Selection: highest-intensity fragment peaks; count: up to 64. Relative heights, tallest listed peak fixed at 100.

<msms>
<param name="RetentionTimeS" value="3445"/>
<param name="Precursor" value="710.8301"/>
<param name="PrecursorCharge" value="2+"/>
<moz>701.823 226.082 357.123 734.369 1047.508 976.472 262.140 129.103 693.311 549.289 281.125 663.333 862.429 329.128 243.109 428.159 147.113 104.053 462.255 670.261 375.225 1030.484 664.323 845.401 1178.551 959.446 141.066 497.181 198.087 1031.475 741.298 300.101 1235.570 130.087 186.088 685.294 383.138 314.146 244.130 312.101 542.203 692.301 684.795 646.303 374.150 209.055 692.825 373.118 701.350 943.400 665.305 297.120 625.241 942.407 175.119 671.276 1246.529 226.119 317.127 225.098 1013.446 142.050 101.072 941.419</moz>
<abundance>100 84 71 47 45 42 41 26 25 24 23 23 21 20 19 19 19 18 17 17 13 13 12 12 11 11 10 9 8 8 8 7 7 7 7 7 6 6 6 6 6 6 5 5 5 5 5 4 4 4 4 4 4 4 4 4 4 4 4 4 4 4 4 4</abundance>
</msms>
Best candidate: [Carbamidomethyl]-QGMANQANSSIDK, 40%
Measured neutral mass: 1419.646 Da
Marked peaks: 147.113 -> y1; 262.140 -> y2; 375.225 -> y3; 462.255 -> y4; 549.289 -> y5; 663.333 -> y6; 734.369 -> y7; 862.429 -> y8; 976.472 -> y9; 1047.508 -> y10; 1178.551 -> y11; 1235.570 -> y12; 186.088 -> b1; 243.109 -> b2; 374.150 -> b3; 129.103 -> y1-H2O; 130.087 -> y1-NH3; 244.130 -> y2-H2O; 646.303 -> y6-NH3; 845.401 -> y8-NH3; 959.446 -> y9-NH3; 1030.484 -> y10-NH3; 225.098 -> b2-H2O; 226.082 -> b2-NH3; 357.123 -> b3-NH3; 428.159 -> b4-NH3; 542.203 -> b5-NH3; 670.261 -> b6-NH3; 741.298 -> b7-NH3; 701.823 -> precursor-H2O++; 314.146 -> ANQ internal; 317.127 -> MAN internal; 101.072 -> Q immonium; 104.053 -> M immonium

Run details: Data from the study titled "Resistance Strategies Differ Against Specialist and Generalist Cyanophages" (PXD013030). Sample conditions: organism: Synechococcus; treatment: cyanophage infection. Enzymatic digestion was performed using trypsin. Run on Q Exactive, fragmented with HCD.